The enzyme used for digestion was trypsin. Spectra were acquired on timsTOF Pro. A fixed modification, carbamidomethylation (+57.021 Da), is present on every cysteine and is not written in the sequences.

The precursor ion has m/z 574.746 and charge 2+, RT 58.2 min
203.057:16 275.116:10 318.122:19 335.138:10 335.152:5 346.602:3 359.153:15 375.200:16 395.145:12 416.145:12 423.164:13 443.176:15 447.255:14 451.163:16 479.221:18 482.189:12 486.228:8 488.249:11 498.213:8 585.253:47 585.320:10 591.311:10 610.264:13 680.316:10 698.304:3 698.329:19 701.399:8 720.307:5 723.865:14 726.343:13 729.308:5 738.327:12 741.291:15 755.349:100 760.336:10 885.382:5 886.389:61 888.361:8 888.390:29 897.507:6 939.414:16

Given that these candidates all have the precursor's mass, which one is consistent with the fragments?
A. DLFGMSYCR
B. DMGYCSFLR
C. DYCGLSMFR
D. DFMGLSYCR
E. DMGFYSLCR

Which one? D, DFMGLSYCR.

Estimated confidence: near certain
Peak labels: y6 (755.35), y7 (886.39), y4 (585.25), y2-NH3 (318.12), y5 (698.33), b4 (451.16), y6-NH3 (738.33), y5-H2O (680.32), y3 (498.21), y2 (335.15)